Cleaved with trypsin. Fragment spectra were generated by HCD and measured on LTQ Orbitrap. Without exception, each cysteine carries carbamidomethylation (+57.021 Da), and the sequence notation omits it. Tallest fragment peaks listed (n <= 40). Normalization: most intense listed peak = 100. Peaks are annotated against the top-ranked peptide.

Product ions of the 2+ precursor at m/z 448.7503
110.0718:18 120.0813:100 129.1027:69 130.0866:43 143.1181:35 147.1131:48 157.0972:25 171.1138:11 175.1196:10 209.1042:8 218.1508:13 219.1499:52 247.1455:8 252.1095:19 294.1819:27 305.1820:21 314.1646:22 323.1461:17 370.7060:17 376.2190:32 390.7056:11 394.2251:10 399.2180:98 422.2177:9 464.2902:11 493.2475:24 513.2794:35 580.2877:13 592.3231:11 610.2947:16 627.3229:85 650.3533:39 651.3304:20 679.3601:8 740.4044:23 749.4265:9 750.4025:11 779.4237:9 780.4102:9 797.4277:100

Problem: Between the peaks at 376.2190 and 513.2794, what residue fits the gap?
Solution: A difference of 137.0604 is observed; it matches histidine (H), residue mass 137.0589.

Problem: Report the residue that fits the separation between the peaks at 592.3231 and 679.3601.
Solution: The peaks are 87.0370 apart, matching serine (S) with residue mass 87.0320.

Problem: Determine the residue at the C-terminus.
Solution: The residue is lysine (K).

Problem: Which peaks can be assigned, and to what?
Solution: y(8) = 797.4277, y(8)^2 = 399.2180, y(6) = 627.3229, a(2) = 129.1027, y(1) = 147.1131, y(1)-17 = 130.0866, y(5) = 513.2794, GI-28 internal = 143.1181, y(4) = 376.2190, b(2) = 157.0972, y(7) = 740.4044, y(6)^2 = 314.1646, y(3) = 305.1820, NH internal = 252.1095, imm. H = 110.0718, NHA internal = 323.1461, y(7)^2 = 370.7060, y(6)-17 = 610.2947, y(2) = 218.1508, y(8)-17^2 = 390.7056, GI internal = 171.1138, b(6) = 592.3231, y(8)-17 = 780.4102, GINH internal = 422.2177, y(8)-18 = 779.4237, HA internal = 209.1042, b(7) = 679.3601

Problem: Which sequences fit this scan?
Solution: VGINHASAK, 99%

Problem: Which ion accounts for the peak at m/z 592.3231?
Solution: The peak at m/z 592.3231 comes from b(6), that is, the first 6 residues (VGINHA), charge 1+.